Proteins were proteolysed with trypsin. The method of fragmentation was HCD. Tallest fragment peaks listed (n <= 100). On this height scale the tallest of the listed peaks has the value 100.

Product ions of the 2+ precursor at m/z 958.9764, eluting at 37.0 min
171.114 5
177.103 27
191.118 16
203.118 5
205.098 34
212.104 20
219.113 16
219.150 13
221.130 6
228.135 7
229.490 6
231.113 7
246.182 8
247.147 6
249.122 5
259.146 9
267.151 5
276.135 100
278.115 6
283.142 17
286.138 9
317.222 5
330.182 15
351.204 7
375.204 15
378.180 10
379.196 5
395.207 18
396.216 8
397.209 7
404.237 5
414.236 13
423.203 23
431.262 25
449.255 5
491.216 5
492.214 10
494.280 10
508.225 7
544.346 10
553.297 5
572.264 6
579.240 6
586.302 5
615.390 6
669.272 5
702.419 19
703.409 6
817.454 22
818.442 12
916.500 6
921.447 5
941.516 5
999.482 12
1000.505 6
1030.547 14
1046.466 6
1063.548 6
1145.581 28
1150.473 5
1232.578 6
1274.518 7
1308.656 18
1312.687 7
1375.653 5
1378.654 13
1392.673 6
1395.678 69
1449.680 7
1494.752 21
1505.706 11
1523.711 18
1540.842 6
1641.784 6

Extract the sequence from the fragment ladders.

Precursor at m/z 958.9764 and 2+, hence neutral mass 1915.938 Da.

The y-ion series, read from the C-terminus, with a start of 19.018 (water plus a proton):
y2 246.182: +227.164 = possibly K + V
y3 317.222: +71.040 = A
y4 431.262: +114.040 = N
y5 544.346: +113.084 = L/I
y6 615.390: +71.044 = A
y7 702.419: +87.029 = S
y8 817.454: +115.035 = D
y10 1030.547: +213.093 = possibly N + V
y11 1145.581: +115.034 = D
y12 1308.656: +163.075 = Y
y13 1395.678: +87.022 = S
y14 1494.752: +99.074 = V
MH+ exceeds the last y ion by 422.19, corresponding to a gap (residues unknown)

b series from the N-terminal end, starting value H+ (1.007):
b2 205.098: +204.091 = possibly F + G
b3 276.135: +71.037 = A
b4 423.203: +147.068 = F

Sequence with mass gaps: [204.091]AFVSYD[213.093]DSALNA[227.164]. L = Leu or Ile.

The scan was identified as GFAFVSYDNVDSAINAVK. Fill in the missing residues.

GF weighs 204.090, for the gap of 204.091.
NV weighs 213.111, for the gap of 213.093.
VK weighs 227.163, for the gap of 227.164.
Calculated mass 1915.932 Da; observed 1915.938 Da.

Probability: 0.99
Annotation: 171.114 -> AV internal, 177.103 -> a2, 191.118 -> FA-28 internal, 205.098 -> b2, 219.113 -> FA internal, 219.150 -> FV-28 internal, 228.135 -> IN internal, 246.182 -> y2, 247.147 -> FV internal, 276.135 -> b3, 317.222 -> y3, 395.207 -> a4, 414.236 -> y4-17, 423.203 -> b4, 431.262 -> y4, 544.346 -> y5, 615.390 -> y6, 702.419 -> y7, 817.454 -> y8, 916.500 -> y9, 921.447 -> y17-18^2, 1030.547 -> y10, 1145.581 -> y11, 1308.656 -> y12, 1378.654 -> y13-17, 1395.678 -> y13, 1494.752 -> y14, 1641.784 -> y15